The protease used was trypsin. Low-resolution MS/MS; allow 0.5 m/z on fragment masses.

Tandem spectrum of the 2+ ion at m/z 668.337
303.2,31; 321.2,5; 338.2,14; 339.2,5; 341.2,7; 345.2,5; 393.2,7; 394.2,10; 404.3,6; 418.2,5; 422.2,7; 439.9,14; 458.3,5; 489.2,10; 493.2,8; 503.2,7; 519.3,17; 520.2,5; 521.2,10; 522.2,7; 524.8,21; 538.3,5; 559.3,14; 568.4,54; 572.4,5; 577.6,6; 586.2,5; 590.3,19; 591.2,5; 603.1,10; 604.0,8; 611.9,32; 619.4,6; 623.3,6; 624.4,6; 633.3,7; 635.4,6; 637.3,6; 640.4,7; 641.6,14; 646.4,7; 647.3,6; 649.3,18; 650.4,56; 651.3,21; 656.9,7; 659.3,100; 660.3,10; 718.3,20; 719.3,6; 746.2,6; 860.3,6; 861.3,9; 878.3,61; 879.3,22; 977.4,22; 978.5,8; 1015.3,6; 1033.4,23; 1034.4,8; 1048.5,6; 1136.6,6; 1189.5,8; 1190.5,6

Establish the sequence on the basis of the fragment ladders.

With m/z 668.337 and charge 2+, the precursor has a neutral mass of 1334.659 Da.

Beginning at water plus a proton (19.018), read the y ions from the C-terminus:
y2 303.2: +284.2 = possibly F + H, or H + M(+15.99), or K/Q + R (order not shown)
y3 418.2: +115.0 = D
y4 519.3: +101.1 = T
y5 590.3: +71.0 = A
y6 718.3: +128.0 = K/Q
y7 878.3: +160.0 = C(+57.02)
y8 977.4: +99.1 = V
y9 1048.5: +71.1 = A
The last y ion falls 287.2 short of MH+, which corresponds to possibly M + R, or T + W (order not shown)

b ions in order from the N-terminus, measured from a proton (1.007):
b ion 458.3: +457.3 = an unread stretch
b ion 746.2: +287.9 = possibly C(+57.02) + K/Q (order not shown)
b ion 1033.4: +287.2 = possibly M + R, or T + W (order not shown)
b ion 1189.5: +156.1 = R
The gap from the last b ion to the whole peptide (MH+, less water) is 128.2, which corresponds to K/Q

Result: [gap 287.2]AVC[+57.0215](K/Q)ATDR(K/Q), incomplete where a mass is shown.

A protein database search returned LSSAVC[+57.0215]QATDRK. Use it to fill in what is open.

The gap of 287.2 is LSS, calculated 287.148.
Peptide mass: 1334.661 Da (calculated).

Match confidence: confident
Marked peaks: 303.2: y2, 341.2: b4-H2O, 418.2: y3, 439.9: y7(2+), 458.3: b5, 489.2: y8(2+), 519.3: y4, 520.2: y4 iso1, 524.8: y9(2+), 559.3: y10-H2O(2+), 568.4: y10(2+), 590.3: y5, 591.2: y5 iso1, 611.9: y11(2+), 659.3: parent-H2O(2+), 718.3: y6, 719.3: y6 iso1, 746.2: b7, 860.3: y7-H2O, 861.3: y7-NH3, 878.3: y7, 879.3: y7 iso1, 977.4: y8, 978.5: y8 iso1, 1015.3: b10-H2O, 1033.4: b10, 1034.4: b10 iso1, 1048.5: y9, 1189.5: b11, 1190.5: b11 iso1